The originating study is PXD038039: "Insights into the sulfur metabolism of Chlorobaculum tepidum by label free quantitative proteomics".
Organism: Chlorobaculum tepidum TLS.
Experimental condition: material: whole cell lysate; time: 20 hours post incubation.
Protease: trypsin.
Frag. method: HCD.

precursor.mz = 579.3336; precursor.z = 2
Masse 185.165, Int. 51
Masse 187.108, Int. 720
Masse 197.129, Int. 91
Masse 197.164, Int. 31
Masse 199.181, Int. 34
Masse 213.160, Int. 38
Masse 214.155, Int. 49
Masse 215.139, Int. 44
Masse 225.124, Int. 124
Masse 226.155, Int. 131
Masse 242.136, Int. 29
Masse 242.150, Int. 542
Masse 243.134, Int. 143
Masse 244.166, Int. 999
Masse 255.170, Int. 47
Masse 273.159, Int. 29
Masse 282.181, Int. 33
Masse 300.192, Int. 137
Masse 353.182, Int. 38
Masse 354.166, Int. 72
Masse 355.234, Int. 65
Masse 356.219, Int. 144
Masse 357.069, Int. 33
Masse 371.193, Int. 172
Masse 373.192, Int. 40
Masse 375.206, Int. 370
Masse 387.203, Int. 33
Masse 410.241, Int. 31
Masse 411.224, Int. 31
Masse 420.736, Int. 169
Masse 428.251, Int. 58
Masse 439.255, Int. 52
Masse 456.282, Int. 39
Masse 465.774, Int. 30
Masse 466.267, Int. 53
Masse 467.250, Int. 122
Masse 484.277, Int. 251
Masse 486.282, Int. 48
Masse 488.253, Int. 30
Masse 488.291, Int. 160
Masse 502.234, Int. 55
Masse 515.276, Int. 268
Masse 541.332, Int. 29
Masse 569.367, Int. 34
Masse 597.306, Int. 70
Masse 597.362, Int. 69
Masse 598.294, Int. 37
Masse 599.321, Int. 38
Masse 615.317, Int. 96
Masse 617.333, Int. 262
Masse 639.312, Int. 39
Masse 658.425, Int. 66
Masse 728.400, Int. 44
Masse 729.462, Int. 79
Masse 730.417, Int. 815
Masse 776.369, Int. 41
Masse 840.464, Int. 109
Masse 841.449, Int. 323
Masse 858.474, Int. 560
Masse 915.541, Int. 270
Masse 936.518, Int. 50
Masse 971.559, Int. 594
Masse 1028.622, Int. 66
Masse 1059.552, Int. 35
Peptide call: SVIQLEIMPK, probability 99%
Formula: C52H92N12O15S | Calculated monoisotopic mass: 1156.6526 Da | Mass error: +0.1 ppm | Intensity explained: 78% | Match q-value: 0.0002 | Protein match: Glutamate synthase, small subunit (gltD-2, Q8KFC5) | Taxon: Chlorobaculum tepidum | Neutral mass: 1156.653 Da
Fragment ions:
y2: 244.166
y3: 375.206
y4: 488.291
y5: 617.333
y6: 730.417
y7: 858.474
y8: 971.559
y8++: 486.282
b2: 187.108
b3: 300.192
b4: 428.251
b5: 541.332
y2-H2O: 226.155
y5-H2O: 599.321
y7-H2O: 840.464
y7-NH3: 841.449
y7-H2O++: 420.736
b3-H2O: 282.181
b4-H2O: 410.241
b4-NH3: 411.224
VI-CO internal: 185.165
VI internal: 213.160
IQ-CO internal: 214.155
LE-CO internal: 215.139
LE-H2O internal: 225.124
IQ internal: 242.150
LE internal: 243.134
QLE-H2O internal: 353.182
IQL internal: 355.234
LEI internal: 356.219
QLE internal: 371.193
IQLE internal: 484.277